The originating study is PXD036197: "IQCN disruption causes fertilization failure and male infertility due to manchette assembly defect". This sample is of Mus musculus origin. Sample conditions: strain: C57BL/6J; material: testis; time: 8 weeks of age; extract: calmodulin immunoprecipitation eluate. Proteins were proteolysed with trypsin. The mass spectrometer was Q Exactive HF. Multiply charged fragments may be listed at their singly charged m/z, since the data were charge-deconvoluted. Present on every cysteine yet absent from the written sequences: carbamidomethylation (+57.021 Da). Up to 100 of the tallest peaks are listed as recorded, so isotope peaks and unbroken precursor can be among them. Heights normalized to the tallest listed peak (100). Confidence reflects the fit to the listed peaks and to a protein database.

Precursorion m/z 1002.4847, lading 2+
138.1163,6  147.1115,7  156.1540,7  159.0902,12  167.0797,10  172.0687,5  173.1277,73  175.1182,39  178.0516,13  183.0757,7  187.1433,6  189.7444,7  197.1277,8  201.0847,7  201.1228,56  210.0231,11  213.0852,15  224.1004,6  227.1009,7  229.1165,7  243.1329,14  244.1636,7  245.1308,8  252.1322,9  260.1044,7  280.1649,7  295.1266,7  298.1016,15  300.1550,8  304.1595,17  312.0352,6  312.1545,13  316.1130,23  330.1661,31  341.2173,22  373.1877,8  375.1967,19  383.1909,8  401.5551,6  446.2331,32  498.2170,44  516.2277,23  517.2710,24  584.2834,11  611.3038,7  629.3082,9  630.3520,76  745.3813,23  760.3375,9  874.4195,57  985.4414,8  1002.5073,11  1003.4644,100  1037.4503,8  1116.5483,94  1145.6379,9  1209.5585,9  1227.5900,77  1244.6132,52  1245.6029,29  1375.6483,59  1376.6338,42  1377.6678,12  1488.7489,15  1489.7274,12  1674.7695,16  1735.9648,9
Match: SLEADLMQLQ[Deamidated]EDLAAAER
Confidence: confident, 98%
Mods: deamidation on Q10 | Elemental formula: C83H138N22O33S | Calculated monoisotopic mass: 2002.9517 Da | Error: +1.6 ppm | Bonds covered: 14 of 17 | Organism: Mus musculus | Neutral mass: 2002.955 Da | Order not shown by the fragments: S1-L2, A4-D5, L9-Q10
Assigned peaks: y1 (175.1182); y2 (304.1595); y3 (375.1967); y4 (446.2331); y5 (517.2710); y6 (630.3520); y7 (745.3813); y8 (874.4195); y10 (1116.5483); y11 (1244.6132); y12 (1375.6483); b2 (201.1228); b3 (330.1661); b5 (516.2277); b6 (629.3082); y11-NH3 (1227.5900); b3-H2O (312.1545); b4-H2O (383.1909); b5-H2O (498.2170); b6-H2O (611.3038); a2 (173.1277); int(EA-H2O) (183.0757); int(EA) (201.0847); int(DL) (229.1165); int(LE) (243.1329); int(LM) (245.1308); int(MQ) (260.1044); int(EAD-H2O) (298.1016); int(ADL) (300.1550); int(EAD) (316.1130); int(LMQ) (373.1877)